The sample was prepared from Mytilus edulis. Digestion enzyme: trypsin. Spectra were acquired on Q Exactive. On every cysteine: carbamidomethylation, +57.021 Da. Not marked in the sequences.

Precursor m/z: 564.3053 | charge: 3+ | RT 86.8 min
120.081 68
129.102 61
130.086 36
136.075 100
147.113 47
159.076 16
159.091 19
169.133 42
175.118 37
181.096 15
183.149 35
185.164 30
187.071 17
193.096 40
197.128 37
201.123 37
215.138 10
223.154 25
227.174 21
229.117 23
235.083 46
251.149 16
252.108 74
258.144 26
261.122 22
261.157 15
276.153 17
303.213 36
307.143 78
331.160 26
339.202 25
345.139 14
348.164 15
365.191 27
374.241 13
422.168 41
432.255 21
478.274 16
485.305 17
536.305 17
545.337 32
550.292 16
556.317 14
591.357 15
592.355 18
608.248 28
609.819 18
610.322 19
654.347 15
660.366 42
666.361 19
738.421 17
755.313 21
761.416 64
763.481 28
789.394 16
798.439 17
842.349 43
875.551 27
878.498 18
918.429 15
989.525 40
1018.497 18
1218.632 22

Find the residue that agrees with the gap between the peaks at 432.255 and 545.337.
Peak-to-peak difference 113.082; matches leucine or isoleucine (L/I), residue mass 113.084.

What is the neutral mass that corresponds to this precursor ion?
M = (m/z − 1.00728) × 3 = 1689.894 Da.

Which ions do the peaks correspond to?
- 175.118: y1
- 303.213: y2
- 432.255: y3
- 545.337: y4
- 660.366: y5
- 761.416: y6
- 989.525: y8
- 1218.632: y10
- 609.819: y10^2
- 666.361: y11^2
- 261.122: b2
- 550.292: y9-H2O^2
- 556.317: b5-H2O
- 345.139: int. TQD
- 654.347: int. PVITQD
- 136.075: imm. Y
- 610.322: y10^2 M+1

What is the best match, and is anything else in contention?
YPVITQDLTDIEKR - very strong, 99%
Probably mixed in: NHILLFLEK (2+), giving y1 147.113, b2 252.108, y2 276.153, b3 365.191, b4 478.274, y4 536.305, b5 591.357